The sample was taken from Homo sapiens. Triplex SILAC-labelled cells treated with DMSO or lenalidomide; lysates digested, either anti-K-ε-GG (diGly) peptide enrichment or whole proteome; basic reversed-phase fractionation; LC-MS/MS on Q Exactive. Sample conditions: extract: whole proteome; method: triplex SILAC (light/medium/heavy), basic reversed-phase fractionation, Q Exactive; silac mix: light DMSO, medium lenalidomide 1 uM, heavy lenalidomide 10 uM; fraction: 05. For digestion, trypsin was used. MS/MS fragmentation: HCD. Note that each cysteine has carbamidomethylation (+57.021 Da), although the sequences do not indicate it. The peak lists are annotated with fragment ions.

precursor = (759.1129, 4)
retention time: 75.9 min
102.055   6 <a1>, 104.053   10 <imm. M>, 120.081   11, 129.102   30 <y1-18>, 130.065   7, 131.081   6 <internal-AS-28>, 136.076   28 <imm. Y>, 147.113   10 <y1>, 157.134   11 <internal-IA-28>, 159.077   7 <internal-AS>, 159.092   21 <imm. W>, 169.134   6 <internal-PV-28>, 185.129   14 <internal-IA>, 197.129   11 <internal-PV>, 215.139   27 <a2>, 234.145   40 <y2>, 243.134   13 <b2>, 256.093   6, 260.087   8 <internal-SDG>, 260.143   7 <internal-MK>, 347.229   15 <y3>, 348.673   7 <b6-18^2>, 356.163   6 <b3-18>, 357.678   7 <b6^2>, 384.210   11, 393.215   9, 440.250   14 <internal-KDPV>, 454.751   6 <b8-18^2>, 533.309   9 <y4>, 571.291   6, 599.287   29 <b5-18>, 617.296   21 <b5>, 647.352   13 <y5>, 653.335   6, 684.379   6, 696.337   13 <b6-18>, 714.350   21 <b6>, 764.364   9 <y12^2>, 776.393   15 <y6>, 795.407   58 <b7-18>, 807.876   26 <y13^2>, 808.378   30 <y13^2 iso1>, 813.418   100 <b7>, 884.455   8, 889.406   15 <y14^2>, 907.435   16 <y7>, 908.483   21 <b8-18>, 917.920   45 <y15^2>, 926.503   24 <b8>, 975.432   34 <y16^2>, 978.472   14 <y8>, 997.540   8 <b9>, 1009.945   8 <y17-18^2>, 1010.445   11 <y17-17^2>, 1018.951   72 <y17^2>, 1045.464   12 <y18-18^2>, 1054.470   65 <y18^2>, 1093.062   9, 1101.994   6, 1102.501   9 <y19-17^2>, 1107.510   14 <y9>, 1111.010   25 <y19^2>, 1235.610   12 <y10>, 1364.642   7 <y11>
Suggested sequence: ELMKDPVIASDGYSYEKEAMENWISK
ID confidence: confident, 99%
Mods: none
Precursor mass error: +2.6 ppm
Cleavages seen: 22 of 25
Protein: WD repeat, SAM and U-box domain-containing protein 1 (WDSUB1, Q8N9V3)
Position in protein: 415-440
Taxon: Homo sapiens
Observed mass: 3032.422 Da